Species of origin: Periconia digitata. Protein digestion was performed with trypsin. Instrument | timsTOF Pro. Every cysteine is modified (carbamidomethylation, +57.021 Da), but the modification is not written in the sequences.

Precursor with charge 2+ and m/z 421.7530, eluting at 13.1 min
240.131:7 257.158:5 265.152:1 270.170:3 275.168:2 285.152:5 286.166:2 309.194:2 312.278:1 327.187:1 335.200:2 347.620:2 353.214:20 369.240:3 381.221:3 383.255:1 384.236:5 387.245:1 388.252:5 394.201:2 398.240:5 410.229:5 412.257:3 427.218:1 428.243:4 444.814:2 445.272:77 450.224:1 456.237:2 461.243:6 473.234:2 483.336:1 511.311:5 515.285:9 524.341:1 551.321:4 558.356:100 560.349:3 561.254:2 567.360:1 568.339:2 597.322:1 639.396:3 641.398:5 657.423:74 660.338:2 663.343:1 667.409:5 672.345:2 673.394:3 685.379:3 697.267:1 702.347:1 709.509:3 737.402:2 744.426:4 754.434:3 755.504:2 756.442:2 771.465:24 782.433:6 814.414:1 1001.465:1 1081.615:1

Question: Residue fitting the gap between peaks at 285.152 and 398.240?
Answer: Here the gap is 113.088, a match for leucine or isoleucine (L/I) with its residue mass of 113.084.

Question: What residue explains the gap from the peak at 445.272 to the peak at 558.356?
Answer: It works out to 113.084, which fits leucine or isoleucine (L/I) (residue mass 113.084).

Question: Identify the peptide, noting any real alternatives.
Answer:
- ANVIGIQK (99%)

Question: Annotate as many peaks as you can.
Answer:
m/z 257.158: a3
m/z 275.168: y2
m/z 285.152: b3
m/z 388.252: y3
m/z 398.240: b4
m/z 428.243: y4-NH3
m/z 445.272: y4
m/z 558.356: y5
m/z 568.339: b6
m/z 657.423: y6
m/z 754.434: y7-NH3
m/z 771.465: y7

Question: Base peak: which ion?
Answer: You are looking at y5 at m/z 558.356, which corresponds to the last 5 residues (IGIQK), charge 1+.

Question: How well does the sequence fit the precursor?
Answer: Since the calculated m/z is 421.7584, the error works out to -12.7 ppm.